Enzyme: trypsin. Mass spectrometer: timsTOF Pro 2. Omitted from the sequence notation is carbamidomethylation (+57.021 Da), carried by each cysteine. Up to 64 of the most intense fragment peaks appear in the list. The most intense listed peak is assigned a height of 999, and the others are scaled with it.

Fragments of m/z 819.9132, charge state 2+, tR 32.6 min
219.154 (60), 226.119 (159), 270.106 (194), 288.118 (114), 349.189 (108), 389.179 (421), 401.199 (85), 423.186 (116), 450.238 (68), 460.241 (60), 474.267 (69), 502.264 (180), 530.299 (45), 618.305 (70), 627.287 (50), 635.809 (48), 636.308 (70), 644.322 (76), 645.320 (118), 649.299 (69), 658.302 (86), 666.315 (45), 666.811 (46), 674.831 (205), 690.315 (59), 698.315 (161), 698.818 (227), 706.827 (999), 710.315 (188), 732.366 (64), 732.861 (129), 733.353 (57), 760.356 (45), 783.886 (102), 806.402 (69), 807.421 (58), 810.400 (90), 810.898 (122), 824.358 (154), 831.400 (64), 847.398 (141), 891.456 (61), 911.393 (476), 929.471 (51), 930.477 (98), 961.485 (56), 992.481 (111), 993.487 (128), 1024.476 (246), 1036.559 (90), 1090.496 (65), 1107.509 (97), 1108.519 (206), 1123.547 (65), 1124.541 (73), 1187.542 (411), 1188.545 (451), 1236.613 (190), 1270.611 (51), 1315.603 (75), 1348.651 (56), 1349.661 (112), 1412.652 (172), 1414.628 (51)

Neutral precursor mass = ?
Applying (m/z − 1.00728) × 2 yields 1637.812 Da.

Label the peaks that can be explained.
423.186 y3 +M[+15.9949]EK, 710.315 y5 +WT, 824.358 y6 +N, 911.393 y7 +S, 1024.476 y8 +L, 1187.542 y9 +Y, 1315.603 y10 +Q, 658.302 y10 2+, 1412.652 y11 +P, 706.827 y11 2+, 460.241 y4-CH4SO, 760.356 y6-CH4SO, 847.398 y7-CH4SO, 1123.547 y9-CH4SO, 649.299 y10-H2O 2+, 1348.651 y11-CH4SO, 674.831 y11-CH4SO 2+, 698.315 y11-NH3 2+, 810.898 p-H2O 2+, 389.179 int(PQY), 502.264 int(LPQY), 698.818 y11-NH3 2+ M+1, 1124.541 y9-CH4SO M+1, 1188.545 y9 M+1

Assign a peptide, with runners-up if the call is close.
ILPQYLSNWTM[+15.9949]EK
Match confidence: almost certain, 99%
Another precursor seems to contribute: ATDLKDWVQETMAK/2 at m/z 818.41, with 288.118 b3, 349.189 y3, 401.199 b4, 450.238 y4, 644.322 b6, 806.402 y7, 929.471 b8, 992.481 y8, 1107.509 y9